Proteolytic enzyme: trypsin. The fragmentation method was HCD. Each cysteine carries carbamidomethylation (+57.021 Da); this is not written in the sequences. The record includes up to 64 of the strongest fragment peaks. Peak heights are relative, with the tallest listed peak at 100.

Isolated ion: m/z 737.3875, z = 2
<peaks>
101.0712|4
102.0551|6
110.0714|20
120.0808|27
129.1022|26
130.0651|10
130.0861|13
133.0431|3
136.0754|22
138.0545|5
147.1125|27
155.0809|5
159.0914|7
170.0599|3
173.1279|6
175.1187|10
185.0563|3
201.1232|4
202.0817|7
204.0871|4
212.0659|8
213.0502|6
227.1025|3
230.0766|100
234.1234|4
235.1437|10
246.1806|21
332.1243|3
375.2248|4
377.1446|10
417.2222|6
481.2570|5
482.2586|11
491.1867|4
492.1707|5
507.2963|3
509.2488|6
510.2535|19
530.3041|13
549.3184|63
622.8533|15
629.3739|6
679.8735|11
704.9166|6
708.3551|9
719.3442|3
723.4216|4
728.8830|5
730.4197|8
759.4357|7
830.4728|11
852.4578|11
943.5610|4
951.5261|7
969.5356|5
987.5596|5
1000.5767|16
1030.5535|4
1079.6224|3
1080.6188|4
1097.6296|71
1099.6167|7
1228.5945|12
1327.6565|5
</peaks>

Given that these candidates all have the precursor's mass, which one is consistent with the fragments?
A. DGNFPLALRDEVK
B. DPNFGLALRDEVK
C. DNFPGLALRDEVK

Answer: C
The number of matched b and y ions is 9 for A, 10 for B and 15 for C.

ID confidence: 0.99
Matched peaks: 102.06 E immonium, 120.08 F immonium, 129.10 y1-H2O, 130.09 y1-NH3, 147.11 y1, 155.08 internal-PG, 202.08 a2, 212.07 b2-H2O, 213.05 b2-NH3, 230.08 b2, 246.18 y2, 375.22 y3, 377.14 b3, 549.32 y10++, 622.85 y11++, 679.87 y12++, 759.44 y6, 830.47 y7, 943.56 y8, 1000.58 y9, 1079.62 y10-H2O, 1080.62 y10-H2O iso1, 1097.63 y10, 1228.59 b11, 1327.66 b12